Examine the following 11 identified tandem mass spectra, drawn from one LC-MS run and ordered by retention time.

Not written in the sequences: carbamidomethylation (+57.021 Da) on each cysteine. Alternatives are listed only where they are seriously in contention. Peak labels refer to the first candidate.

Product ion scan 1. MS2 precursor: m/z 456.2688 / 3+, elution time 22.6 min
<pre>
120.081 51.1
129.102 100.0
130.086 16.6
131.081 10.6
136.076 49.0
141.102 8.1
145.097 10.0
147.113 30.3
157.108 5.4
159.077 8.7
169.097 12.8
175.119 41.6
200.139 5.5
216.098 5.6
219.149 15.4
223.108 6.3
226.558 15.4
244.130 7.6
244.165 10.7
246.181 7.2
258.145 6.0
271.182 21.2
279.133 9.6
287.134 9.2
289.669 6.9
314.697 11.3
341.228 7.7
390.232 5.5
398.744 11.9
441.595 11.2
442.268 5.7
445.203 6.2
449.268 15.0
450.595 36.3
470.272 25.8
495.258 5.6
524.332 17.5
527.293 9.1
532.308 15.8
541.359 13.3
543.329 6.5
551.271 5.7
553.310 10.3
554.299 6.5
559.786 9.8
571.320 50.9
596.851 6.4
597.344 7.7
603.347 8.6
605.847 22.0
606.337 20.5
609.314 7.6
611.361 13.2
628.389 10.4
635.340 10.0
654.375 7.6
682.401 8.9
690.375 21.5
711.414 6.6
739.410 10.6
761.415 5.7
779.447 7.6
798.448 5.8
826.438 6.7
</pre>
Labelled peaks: 157.108 y1-H2O, 175.119 y1, 271.182 y4++, 314.697 y5++, 341.228 b3, 390.232 y7-NH3++, 398.744 y7++, 449.268 y8++, 450.595 prec-NH3+++, 470.272 b4, 524.332 y4-NH3, 541.359 y4, 543.329 a5, 553.310 b5-H2O, 554.299 b5-NH3, 571.320 b5, 596.851 b11++, 597.344 y11-NH3++, 605.847 y11++, 611.361 y5-NH3, 628.389 y5, 682.401 y6-NH3, 711.414 a7, 739.410 b7, 779.447 y7-NH3, 798.448 a8, 826.438 b8
Peptide: RALETPASPIRR, near certain, 99%
Formula: C58H103N21O17; Protein's organism: Fervidobacterium pennivorans
Another precursor seems to contribute: AKGVSYASATNAVK (3+, m/z 456.25): 147.113 y1, 200.139 b2, 246.181 y2, 532.308 y5, 603.347 y6, 690.375 y7, 761.415 y8

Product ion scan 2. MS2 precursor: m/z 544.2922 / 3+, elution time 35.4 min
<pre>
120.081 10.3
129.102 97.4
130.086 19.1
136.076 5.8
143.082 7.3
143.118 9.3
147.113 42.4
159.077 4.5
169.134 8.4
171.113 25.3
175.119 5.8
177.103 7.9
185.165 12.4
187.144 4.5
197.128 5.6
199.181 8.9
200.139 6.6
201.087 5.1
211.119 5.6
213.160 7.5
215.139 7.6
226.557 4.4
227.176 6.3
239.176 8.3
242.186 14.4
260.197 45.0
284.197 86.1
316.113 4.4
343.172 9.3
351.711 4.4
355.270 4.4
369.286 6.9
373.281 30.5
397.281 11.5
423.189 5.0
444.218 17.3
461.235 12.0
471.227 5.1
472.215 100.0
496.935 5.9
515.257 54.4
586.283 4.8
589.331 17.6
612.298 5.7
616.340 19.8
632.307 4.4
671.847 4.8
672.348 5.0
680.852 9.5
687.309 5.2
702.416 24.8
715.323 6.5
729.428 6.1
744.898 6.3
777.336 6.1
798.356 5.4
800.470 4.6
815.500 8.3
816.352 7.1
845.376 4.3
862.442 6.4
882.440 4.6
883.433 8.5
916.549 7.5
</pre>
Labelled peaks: 129.102 y1-H2O, 130.086 y1-NH3, 143.082 b2, 147.113 y1, 316.113 EDA internal, 351.711 y6++, 355.270 IIK internal, 461.235 y4, 496.935 y13+++, 586.283 b6, 589.331 y5, 671.847 y12-H2O++, 672.348 y12-H2O++ isotope, 680.852 y12++, 702.416 y6, 715.323 b7, 744.898 y13++, 798.356 b8-H2O, 815.500 y7, 916.549 y8
Peptide: AAKEDAETIIKNAEK, near certain, 99%
Formula: C69H119N19O26; Protein's organism: Fervidobacterium pennivorans

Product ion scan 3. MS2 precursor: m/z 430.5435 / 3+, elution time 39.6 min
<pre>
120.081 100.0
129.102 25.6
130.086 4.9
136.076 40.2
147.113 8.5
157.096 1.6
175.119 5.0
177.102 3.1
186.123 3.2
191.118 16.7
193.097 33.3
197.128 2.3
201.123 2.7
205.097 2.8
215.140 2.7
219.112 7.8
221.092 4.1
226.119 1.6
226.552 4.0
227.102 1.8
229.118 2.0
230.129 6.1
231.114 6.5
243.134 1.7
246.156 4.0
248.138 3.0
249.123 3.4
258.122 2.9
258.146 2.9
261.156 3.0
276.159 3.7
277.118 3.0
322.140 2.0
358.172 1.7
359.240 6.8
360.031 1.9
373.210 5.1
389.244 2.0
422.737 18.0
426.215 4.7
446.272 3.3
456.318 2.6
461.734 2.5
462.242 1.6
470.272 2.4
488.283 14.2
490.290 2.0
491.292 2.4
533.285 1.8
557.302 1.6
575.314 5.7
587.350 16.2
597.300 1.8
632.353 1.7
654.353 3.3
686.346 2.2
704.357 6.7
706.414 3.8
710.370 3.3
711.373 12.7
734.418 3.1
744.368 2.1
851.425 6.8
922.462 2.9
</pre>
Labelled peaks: 120.081 imm(F), 129.102 y1-H2O, 130.086 y1-NH3, 136.076 imm(Y), 147.113 y1, 186.123 GK internal, 191.118 FA-CO internal, 193.097 a2, 219.112 FA internal, 221.092 b2, 249.123 FE-CO internal, 261.156 y2, 277.118 FE internal, 426.215 y7++, 446.272 y4, 461.734 y8++, 557.302 y5-H2O, 575.314 y5, 686.346 y6-H2O, 704.357 y6, 851.425 y7, 922.462 y8
Peptide: GYFAFEEGKNK, near certain, 99%
Formula: C60H84N14O18; Protein's organism: Fervidobacterium pennivorans

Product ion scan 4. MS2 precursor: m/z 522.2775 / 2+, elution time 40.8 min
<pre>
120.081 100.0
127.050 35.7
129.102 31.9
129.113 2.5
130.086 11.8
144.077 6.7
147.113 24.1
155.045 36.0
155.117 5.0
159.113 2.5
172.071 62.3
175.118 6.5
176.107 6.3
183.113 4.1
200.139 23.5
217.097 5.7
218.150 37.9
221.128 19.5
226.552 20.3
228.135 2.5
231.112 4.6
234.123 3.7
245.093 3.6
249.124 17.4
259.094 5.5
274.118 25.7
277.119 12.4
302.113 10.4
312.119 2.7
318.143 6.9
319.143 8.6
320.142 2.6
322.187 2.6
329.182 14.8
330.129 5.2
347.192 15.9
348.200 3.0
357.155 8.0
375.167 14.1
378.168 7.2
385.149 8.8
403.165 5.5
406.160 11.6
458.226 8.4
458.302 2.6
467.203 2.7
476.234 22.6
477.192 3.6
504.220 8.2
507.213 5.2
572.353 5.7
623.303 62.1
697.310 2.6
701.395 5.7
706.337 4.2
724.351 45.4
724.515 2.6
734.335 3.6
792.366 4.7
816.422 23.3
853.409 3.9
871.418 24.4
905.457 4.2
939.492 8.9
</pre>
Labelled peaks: 129.113 imm(R), 175.118 y1, 200.139 a2, 228.135 b2, 572.353 y5, 701.395 y6, 816.422 y7
Peptide: NLDENGIIR, very likely, 90%
Formula: C43H74N14O16; Protein's organism: Fervidobacterium pennivorans
Another precursor seems to contribute: GNFTFEEAK (2+, m/z 521.75): 147.113 y1, 172.071 b2, 218.150 y2, 319.143 b3, 347.192 y3, 476.234 y4, 623.303 y5, 724.351 y6, 871.418 y7

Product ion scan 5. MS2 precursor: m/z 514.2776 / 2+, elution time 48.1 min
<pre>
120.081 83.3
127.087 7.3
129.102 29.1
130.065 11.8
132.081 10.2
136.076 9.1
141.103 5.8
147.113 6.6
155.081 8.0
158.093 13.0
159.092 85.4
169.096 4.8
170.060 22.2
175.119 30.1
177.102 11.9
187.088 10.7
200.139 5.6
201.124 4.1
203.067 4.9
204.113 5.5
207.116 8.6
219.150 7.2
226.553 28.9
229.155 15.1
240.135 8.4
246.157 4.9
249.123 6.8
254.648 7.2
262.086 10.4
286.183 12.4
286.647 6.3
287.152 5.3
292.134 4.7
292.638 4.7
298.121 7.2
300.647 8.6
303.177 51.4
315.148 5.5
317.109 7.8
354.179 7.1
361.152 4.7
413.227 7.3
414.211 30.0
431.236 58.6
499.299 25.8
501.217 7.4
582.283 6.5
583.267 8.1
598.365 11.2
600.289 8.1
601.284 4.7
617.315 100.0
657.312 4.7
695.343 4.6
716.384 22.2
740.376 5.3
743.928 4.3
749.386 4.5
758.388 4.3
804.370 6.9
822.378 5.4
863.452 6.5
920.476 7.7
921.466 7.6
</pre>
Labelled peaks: 158.093 y1-NH3, 175.119 y1, 203.067 b2, 317.109 b3, 499.299 y4, 598.365 y5
Peptide: SDNLVPNIR, very likely, 90%
Formula: C43H74N14O15; Protein's organism: Fervidobacterium pennivorans
Another precursor seems to contribute: EKNM(ox)VGFVWQGAR (3+, m/z 513.26): 246.157 y2, 303.177 y3, 431.236 y4, 617.315 y5, 716.384 y6, 822.378 b7, 863.452 y7, 920.476 y8

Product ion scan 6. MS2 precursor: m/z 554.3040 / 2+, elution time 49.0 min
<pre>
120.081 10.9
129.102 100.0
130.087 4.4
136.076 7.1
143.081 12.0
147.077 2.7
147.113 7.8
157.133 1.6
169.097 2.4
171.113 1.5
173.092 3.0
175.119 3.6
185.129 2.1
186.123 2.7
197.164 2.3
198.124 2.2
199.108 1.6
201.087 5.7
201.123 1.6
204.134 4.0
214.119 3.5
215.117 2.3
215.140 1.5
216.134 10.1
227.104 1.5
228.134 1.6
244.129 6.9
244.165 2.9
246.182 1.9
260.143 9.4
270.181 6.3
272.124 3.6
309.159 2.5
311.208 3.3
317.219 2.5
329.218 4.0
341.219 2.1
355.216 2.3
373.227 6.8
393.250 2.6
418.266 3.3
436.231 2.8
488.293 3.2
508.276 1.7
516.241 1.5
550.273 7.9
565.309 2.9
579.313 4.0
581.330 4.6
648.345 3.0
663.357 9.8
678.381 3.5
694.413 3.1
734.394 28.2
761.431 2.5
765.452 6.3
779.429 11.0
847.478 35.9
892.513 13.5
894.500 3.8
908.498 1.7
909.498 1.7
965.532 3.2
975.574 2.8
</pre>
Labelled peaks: 129.102 y1-H2O, 130.087 y1-NH3, 136.076 imm(Y), 143.081 b2, 147.113 y1, 186.123 a3, 204.134 y2, 214.119 b3, 317.219 y3, 418.266 y4, 581.330 y5, 694.413 y6, 765.452 y7, 894.500 y8, 965.532 y9
Peptide: AAAEALYTIGK, near certain, 99%
Formula: C50H82N12O16; Protein's organism: Fervidobacterium pennivorans

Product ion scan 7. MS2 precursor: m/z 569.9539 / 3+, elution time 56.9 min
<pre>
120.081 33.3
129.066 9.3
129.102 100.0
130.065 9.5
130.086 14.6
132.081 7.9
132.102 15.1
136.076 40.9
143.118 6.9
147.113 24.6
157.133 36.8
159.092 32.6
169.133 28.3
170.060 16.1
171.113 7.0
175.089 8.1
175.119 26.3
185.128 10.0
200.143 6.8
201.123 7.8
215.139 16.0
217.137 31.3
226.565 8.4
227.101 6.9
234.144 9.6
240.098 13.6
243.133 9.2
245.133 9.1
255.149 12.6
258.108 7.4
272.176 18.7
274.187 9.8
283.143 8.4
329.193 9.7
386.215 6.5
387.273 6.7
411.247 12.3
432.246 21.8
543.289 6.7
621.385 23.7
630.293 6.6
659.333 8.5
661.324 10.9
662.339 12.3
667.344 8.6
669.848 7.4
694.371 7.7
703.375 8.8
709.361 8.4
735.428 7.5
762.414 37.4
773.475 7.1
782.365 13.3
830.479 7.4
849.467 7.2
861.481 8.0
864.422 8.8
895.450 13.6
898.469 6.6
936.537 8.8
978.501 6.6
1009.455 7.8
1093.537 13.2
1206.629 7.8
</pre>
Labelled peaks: 175.119 y1, 217.137 a2, 245.133 b2, 274.187 y2, 411.247 y3, 621.385 y5, 659.333 y11-NH3++, 735.428 y6, 849.467 y7, 978.501 y8, 1093.537 y9, 1206.629 y10
Peptide: IMEQLDENNPLHVR, near certain, 99%
Formula: C72H118N22O24S; Protein's organism: Fervidobacterium pennivorans

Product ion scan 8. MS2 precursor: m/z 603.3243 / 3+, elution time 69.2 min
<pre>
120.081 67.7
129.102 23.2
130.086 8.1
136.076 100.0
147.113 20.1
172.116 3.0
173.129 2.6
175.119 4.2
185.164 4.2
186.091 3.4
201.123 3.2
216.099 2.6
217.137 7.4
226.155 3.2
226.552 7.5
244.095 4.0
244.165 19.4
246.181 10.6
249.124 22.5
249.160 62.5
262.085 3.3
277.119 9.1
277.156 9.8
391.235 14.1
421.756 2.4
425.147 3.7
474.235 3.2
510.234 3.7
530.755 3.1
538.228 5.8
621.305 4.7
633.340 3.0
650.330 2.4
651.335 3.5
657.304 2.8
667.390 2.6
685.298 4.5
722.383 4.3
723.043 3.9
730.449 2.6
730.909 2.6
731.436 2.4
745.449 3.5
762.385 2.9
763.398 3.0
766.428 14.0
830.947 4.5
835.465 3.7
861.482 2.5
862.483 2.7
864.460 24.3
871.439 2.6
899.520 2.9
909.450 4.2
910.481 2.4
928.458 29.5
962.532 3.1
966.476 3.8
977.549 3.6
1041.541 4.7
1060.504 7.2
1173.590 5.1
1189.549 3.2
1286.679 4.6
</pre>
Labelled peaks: 120.081 imm(F), 129.102 y1-H2O, 130.086 y1-NH3, 136.076 imm(Y), 147.113 y1, 246.181 y2, 249.124 a2, 277.119 b2, 421.756 y8++, 730.909 y13++, 745.449 y7, 762.385 b6-H2O, 766.428 y14++, 830.947 y15++, 899.520 y9, 909.450 b7, 966.476 b8
Peptide: FEALRYEGPGTDLIVK, near certain, 99%
Formula: C83H130N20O25; Protein's organism: Fervidobacterium pennivorans
Another precursor seems to contribute: YLGGM(ox)YIFPK (2+, m/z 602.81): 244.165 y2, 277.156 b2, 391.235 y3, 871.439 y7, 928.458 y8, 1041.541 y9

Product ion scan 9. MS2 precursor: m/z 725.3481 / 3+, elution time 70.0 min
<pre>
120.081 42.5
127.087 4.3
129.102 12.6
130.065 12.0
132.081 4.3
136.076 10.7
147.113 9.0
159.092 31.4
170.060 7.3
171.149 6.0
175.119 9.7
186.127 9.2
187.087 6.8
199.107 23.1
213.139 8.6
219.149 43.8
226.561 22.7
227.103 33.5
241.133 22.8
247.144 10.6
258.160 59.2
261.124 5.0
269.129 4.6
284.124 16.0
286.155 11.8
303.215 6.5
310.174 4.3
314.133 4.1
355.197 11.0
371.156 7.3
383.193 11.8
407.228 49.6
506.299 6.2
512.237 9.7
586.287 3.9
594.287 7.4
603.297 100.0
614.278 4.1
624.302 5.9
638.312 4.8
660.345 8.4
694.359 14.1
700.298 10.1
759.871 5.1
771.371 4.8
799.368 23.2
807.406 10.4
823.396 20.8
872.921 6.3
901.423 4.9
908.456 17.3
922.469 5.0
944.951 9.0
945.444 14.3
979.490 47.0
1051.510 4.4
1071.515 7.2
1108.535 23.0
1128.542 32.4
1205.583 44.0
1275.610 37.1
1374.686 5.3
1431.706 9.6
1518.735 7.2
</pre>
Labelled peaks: 120.081 imm(F), 136.076 imm(Y), 159.092 imm(W), 175.119 y1, 258.160 a2, 284.124 GPE internal, 286.155 b2, 303.215 y2, 314.133 PES internal, 371.156 SGPE internal, 638.312 y10++, 660.345 y5, 759.871 y13++, 807.406 y6, 872.921 y15++, 901.423 y16++, 908.456 y7, 944.951 y17++, 1071.515 y8, 1128.542 y9, 1275.610 y10, 1374.686 y11, 1431.706 y12, 1518.735 y13
Peptide: WVSGPESGVFGYTFNNEKR, near certain, 99%
Formula: C99H140N26O30; Protein's organism: Fervidobacterium pennivorans

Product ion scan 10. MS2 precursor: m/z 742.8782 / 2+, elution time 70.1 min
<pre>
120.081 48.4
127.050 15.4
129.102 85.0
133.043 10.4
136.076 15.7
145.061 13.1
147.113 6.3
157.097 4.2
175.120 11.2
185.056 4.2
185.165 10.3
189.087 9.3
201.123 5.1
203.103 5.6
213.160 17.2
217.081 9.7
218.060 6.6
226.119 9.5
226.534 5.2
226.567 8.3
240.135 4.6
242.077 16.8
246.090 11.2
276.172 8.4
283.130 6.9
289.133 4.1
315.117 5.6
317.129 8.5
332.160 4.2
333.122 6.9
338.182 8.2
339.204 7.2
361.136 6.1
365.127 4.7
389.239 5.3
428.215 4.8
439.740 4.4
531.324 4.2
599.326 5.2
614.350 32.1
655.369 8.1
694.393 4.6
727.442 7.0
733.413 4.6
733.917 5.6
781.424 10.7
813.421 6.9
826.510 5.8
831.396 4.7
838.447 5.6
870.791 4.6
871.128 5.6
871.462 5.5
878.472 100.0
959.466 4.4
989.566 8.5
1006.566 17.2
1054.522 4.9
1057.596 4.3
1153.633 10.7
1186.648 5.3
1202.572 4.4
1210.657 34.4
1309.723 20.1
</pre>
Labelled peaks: 129.102 y1-H2O, 136.076 imm(Y), 147.113 y1, 246.090 b2, 333.122 b3, 389.239 y3, 614.350 y5, 826.510 y7, 989.566 y8
Peptide: MNSYYVIPQIEK, very likely, 90%
Formula: C68H105N15O20S; Protein's organism: Fervidobacterium pennivorans

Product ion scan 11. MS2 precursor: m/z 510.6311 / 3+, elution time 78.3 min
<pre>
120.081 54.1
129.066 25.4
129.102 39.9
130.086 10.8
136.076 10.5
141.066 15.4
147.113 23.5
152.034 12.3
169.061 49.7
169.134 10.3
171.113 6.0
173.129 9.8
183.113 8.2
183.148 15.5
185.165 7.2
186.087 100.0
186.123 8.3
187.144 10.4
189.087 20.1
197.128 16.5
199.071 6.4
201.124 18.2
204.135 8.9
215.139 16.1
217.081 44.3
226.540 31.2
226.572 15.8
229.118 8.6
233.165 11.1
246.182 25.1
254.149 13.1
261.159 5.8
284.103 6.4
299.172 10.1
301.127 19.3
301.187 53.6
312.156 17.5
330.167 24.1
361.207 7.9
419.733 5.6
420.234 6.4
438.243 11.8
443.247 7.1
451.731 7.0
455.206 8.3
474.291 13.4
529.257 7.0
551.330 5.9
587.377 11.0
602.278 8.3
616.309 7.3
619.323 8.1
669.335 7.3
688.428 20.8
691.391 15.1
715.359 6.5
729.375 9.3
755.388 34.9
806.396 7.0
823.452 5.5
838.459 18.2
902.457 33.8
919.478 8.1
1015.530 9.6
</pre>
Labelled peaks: 129.102 y1-H2O, 130.086 y1-NH3, 147.113 y1, 201.124 a2, 229.118 b2, 246.182 y2, 361.207 y3, 474.291 y4, 529.257 b5, 587.377 y5, 688.428 y6, 729.375 b7
Peptide: LDGKDISLTLLDVK, very likely, 90%
Formula: C68H120N16O23; Protein's organism: Fervidobacterium pennivorans
Another precursor seems to contribute: GQISELFGM(ox)IHPGK (3+, m/z 510.60): 186.087 b2, 204.135 y2, 299.172 b3, 301.187 y3, 438.243 y4, 551.330 y5, 755.388 y7, 902.457 y8

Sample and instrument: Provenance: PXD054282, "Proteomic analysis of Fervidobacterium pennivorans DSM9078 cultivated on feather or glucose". Origin (species): Fervidobacterium pennivorans DSM 9078. The study asks which enzymes the thermophilic anaerobe Fervidobacterium pennivorans DSM 9078 uses to degrade chicken feather keratin. Cells were grown with feather or glucose as the sole carbon source, and both the cellular proteome and the exoproteome were analysed by label-free shotgun proteomics. Recorded for this sample: strain: DSM 9078; genome: CP003260. Digest: trypsin. The instrument in this experiment was Orbitrap Exploris 480.